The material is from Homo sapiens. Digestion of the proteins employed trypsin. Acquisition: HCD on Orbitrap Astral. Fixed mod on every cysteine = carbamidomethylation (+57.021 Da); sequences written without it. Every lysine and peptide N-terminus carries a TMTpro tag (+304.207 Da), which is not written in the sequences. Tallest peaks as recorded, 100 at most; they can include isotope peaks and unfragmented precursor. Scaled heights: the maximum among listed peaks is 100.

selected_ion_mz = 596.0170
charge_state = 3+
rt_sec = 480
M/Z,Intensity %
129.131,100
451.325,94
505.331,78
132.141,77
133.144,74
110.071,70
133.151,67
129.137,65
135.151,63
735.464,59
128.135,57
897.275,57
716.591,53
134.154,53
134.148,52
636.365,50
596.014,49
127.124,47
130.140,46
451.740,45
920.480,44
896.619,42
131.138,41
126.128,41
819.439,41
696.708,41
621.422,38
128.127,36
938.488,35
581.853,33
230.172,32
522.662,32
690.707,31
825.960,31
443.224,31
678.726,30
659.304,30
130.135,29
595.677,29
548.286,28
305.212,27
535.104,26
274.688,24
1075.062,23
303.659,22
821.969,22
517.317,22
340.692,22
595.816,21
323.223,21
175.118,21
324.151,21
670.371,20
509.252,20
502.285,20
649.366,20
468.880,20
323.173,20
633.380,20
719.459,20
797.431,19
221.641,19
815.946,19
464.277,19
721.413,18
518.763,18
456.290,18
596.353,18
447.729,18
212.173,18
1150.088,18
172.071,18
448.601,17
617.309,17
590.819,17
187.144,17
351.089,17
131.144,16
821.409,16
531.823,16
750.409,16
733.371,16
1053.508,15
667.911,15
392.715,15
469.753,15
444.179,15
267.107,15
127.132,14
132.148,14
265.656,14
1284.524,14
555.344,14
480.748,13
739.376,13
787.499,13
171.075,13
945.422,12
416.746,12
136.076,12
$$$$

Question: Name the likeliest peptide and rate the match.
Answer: SLMNSTINGIK (99%)

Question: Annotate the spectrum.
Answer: 126.128: reporter, 127.124: reporter, 127.132: reporter, 128.127: reporter, 128.135: reporter, 129.131: reporter, 129.137: reporter, 130.135: reporter, 130.140: reporter, 131.138: reporter, 131.144: reporter, 132.141: reporter, 132.148: reporter, 133.144: reporter, 133.151: reporter, 134.148: reporter, 134.154: reporter, 135.151: reporter, 305.212: cleaved tag, 505.331: b2, 596.014: p+++, 596.353: p+++ isotope, 621.422: y3, 636.365: b3, 735.464: y4, 750.409: b4, 920.480: b6-H2O, 938.488: b6

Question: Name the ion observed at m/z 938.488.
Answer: m/z 938.488 = b6; the first 6 residues (SLMNST), charge 1+.

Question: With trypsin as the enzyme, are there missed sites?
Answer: None present.

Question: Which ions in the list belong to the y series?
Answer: y3 and y4.